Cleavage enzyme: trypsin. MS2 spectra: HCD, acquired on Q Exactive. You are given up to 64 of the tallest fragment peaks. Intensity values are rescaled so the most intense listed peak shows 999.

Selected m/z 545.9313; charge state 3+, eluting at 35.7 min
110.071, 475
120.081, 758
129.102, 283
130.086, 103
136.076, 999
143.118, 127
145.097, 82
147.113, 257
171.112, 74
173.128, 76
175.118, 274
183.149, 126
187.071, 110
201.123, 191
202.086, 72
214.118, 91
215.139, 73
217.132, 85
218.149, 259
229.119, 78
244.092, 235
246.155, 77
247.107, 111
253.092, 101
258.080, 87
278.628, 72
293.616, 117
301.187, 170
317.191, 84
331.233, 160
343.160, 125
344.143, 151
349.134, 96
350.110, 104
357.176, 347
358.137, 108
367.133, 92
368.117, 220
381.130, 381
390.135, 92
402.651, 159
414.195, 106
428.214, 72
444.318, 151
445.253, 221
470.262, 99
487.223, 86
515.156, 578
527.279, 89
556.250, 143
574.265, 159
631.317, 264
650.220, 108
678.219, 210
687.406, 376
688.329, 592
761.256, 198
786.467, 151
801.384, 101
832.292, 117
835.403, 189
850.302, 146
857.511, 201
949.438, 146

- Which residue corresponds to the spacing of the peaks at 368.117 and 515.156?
  Observed difference: 147.039. Matching residue: methionine (M) with oxidation. Residue mass: 147.035.

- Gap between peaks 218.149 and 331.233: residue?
  The difference is 113.084, which corresponds to leucine or isoleucine (L/I), residue mass 113.084.

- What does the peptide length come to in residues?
  Residues: 14.

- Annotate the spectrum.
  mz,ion
147.113,y1 +K
218.149,y2 +A
331.233,y3 +I
444.318,y4 +L
687.406,y6 +NE
786.467,y7 +V
857.511,y8 +A
253.092,b2 +HD
368.117,b3 +D
515.156,b4 +M(ox)
258.080,b4++
678.219,b5 +Y
390.135,b6++ +T
850.302,b7 +A
129.102,y1-H2O
130.086,y1-NH3
201.123,y2-NH3
350.110,b3-H2O
761.256,b6-H2O
381.130,b6-H2O++
832.292,b7-H2O
650.220,a5
143.118,AV-CO internal
171.112,AV internal
214.118,VN internal
244.092,NE internal
343.160,VNE internal
357.176,NEL internal
414.195,AVNE internal
470.262,NELI internal
110.071,imm. H
136.076,imm. Y

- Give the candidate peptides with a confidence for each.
  HDDM(ox)YTAVNELIAK
How sure: very strong

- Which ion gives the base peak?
  m/z 136.076 is identified as imm. Y, representing the immonium ion of tyrosine.

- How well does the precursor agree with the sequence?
  The computed m/z is 545.9276; the error is therefore +6.7 ppm.